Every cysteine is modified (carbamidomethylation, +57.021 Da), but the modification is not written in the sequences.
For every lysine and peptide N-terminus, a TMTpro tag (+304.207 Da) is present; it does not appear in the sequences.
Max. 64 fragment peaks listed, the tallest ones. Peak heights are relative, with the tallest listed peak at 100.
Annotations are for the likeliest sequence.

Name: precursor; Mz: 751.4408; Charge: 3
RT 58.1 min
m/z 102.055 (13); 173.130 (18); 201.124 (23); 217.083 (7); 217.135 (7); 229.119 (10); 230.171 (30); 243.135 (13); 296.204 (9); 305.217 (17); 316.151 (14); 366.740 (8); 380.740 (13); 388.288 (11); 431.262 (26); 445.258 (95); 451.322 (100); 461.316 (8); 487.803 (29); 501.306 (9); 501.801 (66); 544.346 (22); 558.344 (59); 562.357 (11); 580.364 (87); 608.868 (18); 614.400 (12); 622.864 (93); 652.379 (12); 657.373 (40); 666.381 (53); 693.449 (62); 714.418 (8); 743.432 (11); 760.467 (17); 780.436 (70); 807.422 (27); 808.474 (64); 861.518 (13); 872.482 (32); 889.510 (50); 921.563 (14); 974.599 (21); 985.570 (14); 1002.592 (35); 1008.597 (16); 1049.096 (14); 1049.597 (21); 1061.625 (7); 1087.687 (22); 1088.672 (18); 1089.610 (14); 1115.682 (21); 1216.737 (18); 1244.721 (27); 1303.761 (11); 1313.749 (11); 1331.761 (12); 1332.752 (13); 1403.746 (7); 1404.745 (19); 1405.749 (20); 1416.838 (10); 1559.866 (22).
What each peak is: 451.32 is y1; 445.26 is b5^2+; 622.86 is b8^2+; 580.36 is y2; 780.44 is b11^2+; 501.80 is b6^2+; 808.47 is y4; 693.45 is y3; 558.34 is b7^2+; 666.38 is b9^2+; 889.51 is b5; 657.37 is b9-18^2+; 1002.59 is b6; 872.48 is b5-17; 1244.72 is b8; 201.12 is int. SL; 1087.69 is a7; 1559.87 is b11; 1115.68 is b7; 974.60 is a6; 173.13 is int. SL-28; 305.22 is tag ion; 760.47 is b4; 1008.60 is y6; 316.15 is int. SLD; 985.57 is b6-17; 921.56 is y5; 861.52 is a5; 243.14 is int. EL; 1332.75 is b9 isotope; 380.74 is b4^2+; 102.06 is imm(E); 614.40 is b3-17; 1331.76 is b9; 1303.76 is a9; 1313.75 is b9-18; 562.36 is y2-18; 229.12 is int. VE; 461.32 is b1; 217.08 is int. ES
Likeliest peptide: RAVEELLESLDLEK
Conf.: very strong, 99%
Mods: only the fixed ones
Theoretical neutral mass: 2251.2921 Da
Precursor mass error: +3.8 ppm
Cleavages seen: 11 of 13
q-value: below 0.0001
Protein: Unconventional myosin-XVIIIa (Myo18a, Q9JMH9)
Residues: 1143-1156
Measured neutral mass: 2251.301 Da
Order not shown by the fragments: A2-E4

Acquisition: The sample was taken from Mus musculus. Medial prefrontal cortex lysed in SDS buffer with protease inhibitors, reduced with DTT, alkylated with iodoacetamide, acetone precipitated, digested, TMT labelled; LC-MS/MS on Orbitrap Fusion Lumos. Sample conditions: material: medial prefrontal cortex. The protein sample was treated with trypsin for digestion. Tandem mass spectra were obtained on Orbitrap Fusion Lumos.